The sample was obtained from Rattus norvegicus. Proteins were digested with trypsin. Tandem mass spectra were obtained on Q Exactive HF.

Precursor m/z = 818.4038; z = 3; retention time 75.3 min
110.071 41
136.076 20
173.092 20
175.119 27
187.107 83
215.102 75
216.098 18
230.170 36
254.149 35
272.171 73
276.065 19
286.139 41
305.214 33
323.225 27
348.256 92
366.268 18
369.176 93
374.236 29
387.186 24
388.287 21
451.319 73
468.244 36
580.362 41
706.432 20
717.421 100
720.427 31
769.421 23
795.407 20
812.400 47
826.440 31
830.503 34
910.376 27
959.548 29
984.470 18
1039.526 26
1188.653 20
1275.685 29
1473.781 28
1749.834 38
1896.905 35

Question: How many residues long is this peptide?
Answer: The peptide is 19 residues long.

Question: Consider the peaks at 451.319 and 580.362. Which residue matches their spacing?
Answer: Between the peaks lies a gap of 129.043, matching glutamate (E), for which the residue mass is 129.043.

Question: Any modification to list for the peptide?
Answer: Yes. Modification(s): carbamidomethylation on C8 and a TMTpro tag on K19.

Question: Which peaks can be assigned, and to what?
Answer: 451.319 y1 +K[TMTpro]; 580.362 y2 +E; 717.421 y3 +H; 830.503 y4 +I; 959.548 y5 +E; 1188.653 y7 +TQ; 1275.685 y8 +S; 795.407 y11++ +DAQ; 1749.834 y12 +C[Carbamidomethyl]; 1896.905 y13 +F; 984.470 y14++ +A; 215.102 b2 +DV; 286.139 b3 +A; 387.186 b4 +T; 369.176 b4-H2O; 468.244 b5-H2O; 187.107 a2; 812.400 prec-H2O+++; 173.092 internal-AT; 216.098 internal-QS; 276.065 internal-C[Carbamidomethyl]D; 110.071 immonium H; 305.214 intact tag

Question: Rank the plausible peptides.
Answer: DVATVAFC[Carbamidomethyl]DAQSTQEIHEK[TMTpro]
Est. probability: 99%

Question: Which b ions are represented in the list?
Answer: b2, b3 and b4.

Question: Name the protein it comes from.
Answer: C-terminal-binding protein 1 (Ctbp1, Q9Z2F5), residues 36 to 54.

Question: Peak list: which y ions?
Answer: y1, y2, y3, y4, y5, y7, y8, y11, y12, y13 and y14.

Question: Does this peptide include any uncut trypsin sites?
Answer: It has none.